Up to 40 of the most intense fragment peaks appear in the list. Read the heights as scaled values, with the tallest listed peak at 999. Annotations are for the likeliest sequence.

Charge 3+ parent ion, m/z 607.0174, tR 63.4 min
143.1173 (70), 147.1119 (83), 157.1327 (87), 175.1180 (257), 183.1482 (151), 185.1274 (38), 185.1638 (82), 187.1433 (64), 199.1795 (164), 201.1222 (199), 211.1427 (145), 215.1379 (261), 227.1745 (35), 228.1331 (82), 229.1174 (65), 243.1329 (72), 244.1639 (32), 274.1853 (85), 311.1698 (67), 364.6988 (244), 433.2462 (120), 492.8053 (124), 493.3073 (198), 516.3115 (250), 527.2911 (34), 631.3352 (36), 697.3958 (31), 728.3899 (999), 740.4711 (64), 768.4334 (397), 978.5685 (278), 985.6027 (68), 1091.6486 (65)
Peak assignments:
| m/z | ion |
|---|---|
| 175.1180 | y1 +R |
| 274.1853 | y2 +V |
| 516.3115 | y4 +LE |
| 631.3352 | y5 +D |
| 728.3899 | y6 +P |
| 364.6988 | y6++ |
| 527.2911 | b5 |
| 697.3958 | b7 +AV |
| 768.4334 | b8 +A |
| 433.2462 | b9++ +P |
| 978.5685 | b10 +L |
| 1091.6486 | b11 +L |
| 157.1327 | int AL-CO |
| 183.1482 | int PL-CO |
| 185.1274 | int AL |
| 199.1795 | int LL-CO |
| 201.1222 | int DL-CO |
| 211.1427 | int PL |
| 215.1379 | int LE-CO |
| 227.1745 | int LL |
| 229.1174 | int DL |
| 243.1329 | int LE |
ID: AALRDAVAPLLPDLEVR - confident
Mods: none | Elemental formula: C81H139N23O24 | Error: -3.3 ppm | Cleavages seen: 10 of 16 | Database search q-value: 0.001 | Observed mass: 1818.030 Da

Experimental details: Sample details: organism: Homo sapiens; material: dental calculus (ancient). Protein cleavage by trypsin. Measured on Q Exactive HF.